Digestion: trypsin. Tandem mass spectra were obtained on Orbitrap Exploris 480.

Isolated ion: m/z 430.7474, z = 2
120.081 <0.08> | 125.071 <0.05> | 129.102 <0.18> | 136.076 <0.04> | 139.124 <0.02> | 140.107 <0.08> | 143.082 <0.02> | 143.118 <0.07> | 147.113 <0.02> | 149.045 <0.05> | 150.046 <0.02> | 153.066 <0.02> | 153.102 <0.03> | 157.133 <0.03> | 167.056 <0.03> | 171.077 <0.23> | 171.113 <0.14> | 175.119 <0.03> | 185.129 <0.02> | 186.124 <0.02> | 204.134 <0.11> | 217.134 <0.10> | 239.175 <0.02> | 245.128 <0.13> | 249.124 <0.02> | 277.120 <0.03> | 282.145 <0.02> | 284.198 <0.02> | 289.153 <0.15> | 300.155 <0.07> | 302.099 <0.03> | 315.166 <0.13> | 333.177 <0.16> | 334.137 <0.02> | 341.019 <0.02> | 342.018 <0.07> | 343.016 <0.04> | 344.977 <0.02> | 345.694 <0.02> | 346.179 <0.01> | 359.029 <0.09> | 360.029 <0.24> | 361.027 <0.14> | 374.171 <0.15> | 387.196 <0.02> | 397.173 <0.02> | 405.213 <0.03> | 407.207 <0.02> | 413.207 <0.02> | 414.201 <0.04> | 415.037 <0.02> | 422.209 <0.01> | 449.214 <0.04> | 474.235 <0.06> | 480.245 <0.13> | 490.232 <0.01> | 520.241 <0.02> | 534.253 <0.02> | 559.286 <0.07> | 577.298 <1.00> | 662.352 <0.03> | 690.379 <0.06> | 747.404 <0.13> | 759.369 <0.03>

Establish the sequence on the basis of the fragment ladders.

The neutral mass of the precursor (m/z 430.7474, 2+) is 859.480 Da.

From the C-terminus, the y series, with water plus one proton (19.018) as its origin:
y1 147.113: +128.095 = K
y2 204.134: +57.021 = G
y3 333.177: +129.043 = E
y4 480.245: +147.068 = F
y5 577.298: +97.053 = P
y6 690.379: +113.081 = L/I
y7 747.404: +57.025 = G
Subtracting the last y ion from MH+: 113.08 = L/I

b series, N-terminal residue first, counted from a proton (1.007):
b2 171.113: +170.106 = possibly A + V, or G + L/I (order not shown)
b3 284.198: +113.085 = L/I

The match is the peptide LGIPFEGK. Its calculated mass is 859.480 Da. Telling L from I takes more than these masses.

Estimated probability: 99%
Peaks accounted for:
120.081  imm(F)
129.102  y1-H2O
143.118  a2
147.113  y1
153.102  b2-H2O
171.113  b2
186.124  y2-H2O
204.134  y2
217.134  internal PF-CO
245.128  internal PF
249.124  internal FE-CO
277.120  internal FE
284.198  b3
289.153  y5++
315.166  y3-H2O
333.177  y3
334.137  internal FEG
345.694  y6++
374.171  internal PFE
480.245  y4
559.286  y5-H2O
577.298  y5
690.379  y6
747.404  y7